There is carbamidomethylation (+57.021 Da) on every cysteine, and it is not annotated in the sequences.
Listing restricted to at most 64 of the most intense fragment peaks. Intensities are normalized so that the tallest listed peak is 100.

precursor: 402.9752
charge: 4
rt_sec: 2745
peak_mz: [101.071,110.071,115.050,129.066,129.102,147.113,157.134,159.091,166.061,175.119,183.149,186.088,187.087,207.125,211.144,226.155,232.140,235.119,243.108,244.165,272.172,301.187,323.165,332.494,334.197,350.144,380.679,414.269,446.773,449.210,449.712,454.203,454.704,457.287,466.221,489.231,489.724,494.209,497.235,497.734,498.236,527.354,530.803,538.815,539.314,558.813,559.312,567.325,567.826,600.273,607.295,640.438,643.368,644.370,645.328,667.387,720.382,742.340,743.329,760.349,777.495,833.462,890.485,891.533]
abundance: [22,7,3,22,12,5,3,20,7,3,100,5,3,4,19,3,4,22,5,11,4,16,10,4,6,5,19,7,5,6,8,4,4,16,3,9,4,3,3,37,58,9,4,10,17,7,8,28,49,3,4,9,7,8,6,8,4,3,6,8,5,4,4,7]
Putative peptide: ERDAQLTKPPGALGR
Match confidence: 90%
Modifications: none; Monoisotopic mass: 1607.8744 Da; Error: -1.6 ppm; Share of listed intensity explained: 7%; Bond coverage: 4 of 14
Ions assigned: immonium Q at 101.071, y7 at 667.387, y7(2+) at 334.197, y2 at 232.140, b4-H2O at 454.203, b5 at 600.273, y1 at 175.119
Further peaks fit a co-eluting peptide: AGGQNHILLGPK, charge 3, m/z 402.23; its peaks: b2 at 129.066, y1 at 147.113, b3 at 186.088, y2 at 244.165, y3 at 301.187, y4 at 414.269, y5 at 527.354, y6 at 640.438, y7 at 777.495

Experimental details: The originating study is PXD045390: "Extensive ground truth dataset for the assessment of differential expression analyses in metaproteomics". The protease here was trypsin. MS2 spectra: HCD, acquired on Orbitrap Exploris 480.